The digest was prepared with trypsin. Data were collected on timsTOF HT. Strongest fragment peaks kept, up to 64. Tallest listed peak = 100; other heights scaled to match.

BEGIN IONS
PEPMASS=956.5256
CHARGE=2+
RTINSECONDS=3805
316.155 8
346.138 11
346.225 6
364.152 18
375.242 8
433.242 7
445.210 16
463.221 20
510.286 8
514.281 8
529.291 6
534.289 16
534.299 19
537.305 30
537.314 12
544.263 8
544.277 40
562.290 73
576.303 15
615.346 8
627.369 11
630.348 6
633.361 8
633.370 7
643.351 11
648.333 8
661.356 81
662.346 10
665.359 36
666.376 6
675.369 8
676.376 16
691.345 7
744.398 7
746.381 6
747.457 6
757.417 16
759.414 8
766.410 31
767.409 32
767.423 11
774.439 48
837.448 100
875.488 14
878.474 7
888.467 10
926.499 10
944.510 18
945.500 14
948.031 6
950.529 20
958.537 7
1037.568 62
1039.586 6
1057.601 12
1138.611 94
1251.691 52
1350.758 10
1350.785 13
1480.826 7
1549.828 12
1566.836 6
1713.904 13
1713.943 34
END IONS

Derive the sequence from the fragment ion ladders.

The precursor appears at m/z 956.5256 with charge 2+; its neutral mass is 1911.037 Da.

Series: y; read from: C-terminus; start: water plus a proton (19.018):
y ion 537.305: +518.287 = residues not identified by this step
y ion 665.359: +128.054 = Q
y ion 766.410: +101.051 = T
y ion 837.448: +71.038 = A
y ion 950.529: +113.081 = L/I
y ion 1037.568: +87.039 = S
y ion 1138.611: +101.043 = T
y ion 1251.691: +113.080 = L/I
y ion 1350.758: +99.067 = V
y ion 1566.836: +216.078 = perhaps D + T, or E + S (order unknown)
y ion 1713.904: +147.068 = F
From the final y ion to the full peptide (MH+): 198.14 = perhaps V + V

b ions in order from the N-terminus, measured from a proton (1.007):
b ion 433.242: +432.235 = residues not identified by this step
b ion 562.290: +129.048 = E
b ion 661.356: +99.066 = V
b ion 774.439: +113.083 = L/I
b ion 875.488: +101.049 = T

Joining the ladders at b 433.242 and y 1566.836: 87.03 = S

From these steps alone: (198.14 Da)FSEVLTSLATQ(518.287 Da). Leu and Ile weigh the same, so both are written L.

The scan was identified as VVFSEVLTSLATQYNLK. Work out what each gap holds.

198.14 Da is VV, whose residues add up to 198.137.
518.287 Da is YNLK, whose residues add up to 518.285.
The whole peptide comes to 1911.035 Da, against 1911.037 measured.

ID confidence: very high
What each peak is: {"int FSE-H2O": 346.14, "int FSE": 364.15, "b4+": 433.24, "int VFSE": 463.22, "y9-H2O++": 510.29, "a5+": 534.29, "y4+": 537.31, "b5-H2O+": 544.28, "b5+": 562.29, "a6+": 633.36, "b6-H2O+": 643.35, "y5-NH3+": 648.33, "b6+": 661.36, "y5+": 665.36, "y6+": 766.41, "b7+": 774.44, "y7+": 837.45, "b8+": 875.49, "b9-H2O+": 944.51, "y8+": 950.53, "y9+": 1037.57, "b10-H2O+": 1057.60, "y10+": 1138.61, "y11+": 1251.69, "y12+": 1350.76, "y14-NH3+": 1549.83, "y14+": 1566.84, "y15+": 1713.90}